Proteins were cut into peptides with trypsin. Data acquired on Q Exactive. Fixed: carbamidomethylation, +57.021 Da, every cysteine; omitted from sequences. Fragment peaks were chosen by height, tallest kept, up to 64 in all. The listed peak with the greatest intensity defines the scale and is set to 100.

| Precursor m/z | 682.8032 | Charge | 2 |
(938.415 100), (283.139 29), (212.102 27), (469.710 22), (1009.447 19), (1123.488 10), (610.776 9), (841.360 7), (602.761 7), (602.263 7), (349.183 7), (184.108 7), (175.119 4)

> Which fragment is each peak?
y1 175.119
y3 349.183
y7 841.360
y8 938.415
y8++ 469.710
y9 1009.447
y10 1123.488
y11++ 610.776
y11-NH3++ 602.263
internal PN-CO 184.108
internal PN 212.102
internal PNA 283.139
y11-NH3++ 13C 602.761

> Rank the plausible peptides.
GSPNAPQCGFSSR (99%)